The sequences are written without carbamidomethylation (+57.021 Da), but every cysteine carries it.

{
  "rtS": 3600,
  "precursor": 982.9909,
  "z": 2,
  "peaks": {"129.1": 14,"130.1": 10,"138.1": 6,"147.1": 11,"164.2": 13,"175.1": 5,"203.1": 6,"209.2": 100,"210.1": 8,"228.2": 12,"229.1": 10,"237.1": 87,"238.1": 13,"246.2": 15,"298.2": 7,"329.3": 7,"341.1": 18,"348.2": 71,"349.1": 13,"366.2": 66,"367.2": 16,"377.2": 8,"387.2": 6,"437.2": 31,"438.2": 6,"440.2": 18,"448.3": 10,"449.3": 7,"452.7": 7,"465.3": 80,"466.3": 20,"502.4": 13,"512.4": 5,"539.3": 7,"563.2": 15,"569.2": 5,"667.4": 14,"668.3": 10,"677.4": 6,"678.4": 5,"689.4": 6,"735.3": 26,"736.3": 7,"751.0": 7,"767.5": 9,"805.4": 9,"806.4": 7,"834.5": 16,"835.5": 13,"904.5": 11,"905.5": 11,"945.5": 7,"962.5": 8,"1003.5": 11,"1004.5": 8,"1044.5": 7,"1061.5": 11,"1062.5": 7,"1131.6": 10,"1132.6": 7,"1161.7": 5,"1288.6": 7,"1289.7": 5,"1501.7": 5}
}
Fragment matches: y1-18 (129.1), y1 (147.1), a2 (209.2), y2-18 (228.2), b2 (237.1), y2 (246.2), b3-18 (348.2), b3 (366.2), b3 M+1 (367.2), y3 (377.2), a4 (437.2), y4 (448.3), b4 (465.3), b4 M+1 (466.3), b9^2+ (502.4), y5 (563.2), b6 (677.4), y7 (735.3), y7 M+1 (736.3), b7 (805.4), y8 (834.5), b8 (904.5), y17-18^2+ (905.5), y9-17 (945.5), y9 (962.5), b9 (1003.5), b9 M+1 (1004.5), y10-17 (1044.5), y10 (1061.5), y10 M+1 (1062.5), b10 (1131.6), b10 M+1 (1132.6), y12 (1288.6), y12 M+1 (1289.7)
Suggested sequence: HVEVPDQVVQVGDDAMVK
Match probability: 99%
Alternative assignments: -
Modified residues: none
Chemical formula: C84H137N23O29S
Calculated mass: 1963.9673 Da
Precursor mass error: -0.0 ppm
Intensity explained: 74%
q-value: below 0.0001
Protein match: Small ribosomal subunit protein bS1 (rpsA, A0QYY6)
Position in protein: 330-347
Taxon: Mycolicibacterium smegmatis
Observed mass: 1963.967 Da

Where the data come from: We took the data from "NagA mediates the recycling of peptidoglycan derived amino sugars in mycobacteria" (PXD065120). Sample: Mycolicibacterium smegmatis. Conditions of this sample: material: whole cells; medium: Middlebrook 7H9; time: mid-exponential phase (OD600 0.8); genotype: nagA deletion mutant. Protein cleavage by trypsin. Acquisition instrument: Orbitrap Fusion. Fragment masses are of low resolution, good to about 0.5 m/z.